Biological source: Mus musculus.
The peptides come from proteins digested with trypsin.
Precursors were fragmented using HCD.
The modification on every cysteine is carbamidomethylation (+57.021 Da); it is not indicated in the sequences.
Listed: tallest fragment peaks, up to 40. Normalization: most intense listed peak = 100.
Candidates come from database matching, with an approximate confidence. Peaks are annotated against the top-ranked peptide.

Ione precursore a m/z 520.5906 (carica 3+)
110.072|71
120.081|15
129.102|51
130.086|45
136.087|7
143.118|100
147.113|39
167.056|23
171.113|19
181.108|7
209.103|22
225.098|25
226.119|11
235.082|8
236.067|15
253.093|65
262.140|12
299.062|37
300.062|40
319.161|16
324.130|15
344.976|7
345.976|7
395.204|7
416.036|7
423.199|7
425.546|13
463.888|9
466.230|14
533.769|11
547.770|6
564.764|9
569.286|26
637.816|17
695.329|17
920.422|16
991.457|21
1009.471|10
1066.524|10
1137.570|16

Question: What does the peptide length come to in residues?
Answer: It contains 14 residues.

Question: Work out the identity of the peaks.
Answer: y1 +K at 147.113 | y2 +D at 262.140 | y3 +G at 319.161 | y4 +F at 466.230 | y6 +TQ at 695.329 | y9 +TNR at 1066.524 | y9^2 at 533.769 | y10 +A at 1137.570 | y10^2 at 569.286 | y11^2 +H at 637.816 | y11^3 at 425.546 | y12^3 +D at 463.888 | b2 +AV at 171.113 | b4 +DH at 423.199 | b10^2 at 547.770 | y1-H2O at 129.102 | y1-NH3 at 130.086 | a2 at 143.118 | a4 at 395.204 | int HA-CO at 181.108 | int HA at 209.103 | int DH-CO at 225.098 | int DH at 253.093 | int DHA at 324.130 | imm. H at 110.072 | imm. F at 120.081

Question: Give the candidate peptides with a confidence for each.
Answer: AVDHATNRTQFGDK
Conf.: 0.99